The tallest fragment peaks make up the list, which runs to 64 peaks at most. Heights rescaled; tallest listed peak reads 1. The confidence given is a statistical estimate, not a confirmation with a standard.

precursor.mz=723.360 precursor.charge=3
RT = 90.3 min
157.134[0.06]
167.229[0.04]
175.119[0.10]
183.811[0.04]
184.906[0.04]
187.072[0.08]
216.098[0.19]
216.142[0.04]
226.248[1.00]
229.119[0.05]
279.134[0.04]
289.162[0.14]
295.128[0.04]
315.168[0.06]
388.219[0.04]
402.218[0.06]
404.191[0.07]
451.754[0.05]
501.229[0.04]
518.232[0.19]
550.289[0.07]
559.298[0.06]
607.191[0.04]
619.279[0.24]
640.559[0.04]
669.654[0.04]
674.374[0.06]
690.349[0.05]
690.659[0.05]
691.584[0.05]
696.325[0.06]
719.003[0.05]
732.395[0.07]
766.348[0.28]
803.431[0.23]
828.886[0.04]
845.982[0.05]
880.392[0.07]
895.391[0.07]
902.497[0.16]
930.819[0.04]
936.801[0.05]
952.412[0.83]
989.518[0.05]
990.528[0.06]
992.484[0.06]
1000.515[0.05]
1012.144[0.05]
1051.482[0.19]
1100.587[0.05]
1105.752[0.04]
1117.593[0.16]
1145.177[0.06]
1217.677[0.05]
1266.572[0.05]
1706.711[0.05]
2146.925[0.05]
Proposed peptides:
  VKDLEFAVSQVGEFTNDNR	99%
Modified residues: none | Elemental formula: C94H146N26O33 | Explained intensity: 56% | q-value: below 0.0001 | Residues the ladder does not order: V1-F6, S9-Q10
Explained peaks:
| m/z | ion |
|---|---|
| 175.119 | y1 |
| 289.162 | y2 |
| 404.191 | y3 |
| 518.232 | y4 |
| 619.279 | y5 |
| 766.348 | y6 |
| 895.391 | y7 |
| 952.412 | y8 |
| 1051.482 | y9 |
| 1266.572 | y11 |
| 732.395 | b6 |
| 803.431 | b7 |
| 402.218 | b7++ |
| 902.497 | b8 |
| 451.754 | b8++ |
| 1117.593 | b10 |
| 559.298 | b10++ |
| 550.289 | b10-H2O++ |
| 187.072 | internal GE |
| 216.098 | internal SQ |
| 229.119 | internal DL |
| 315.168 | internal VSQ |

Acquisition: The sample derives from Arabidopsis thaliana. Recorded for this sample: strain: Col-0; genotype: wild type; material: shoot; treatment: abscisic acid (ABA); dose: 50 µM; time: 90 min; extract: phosphopeptide enrichment (HAMMOC). The proteins underwent trypsin digestion. Measured on Q Exactive (HCD).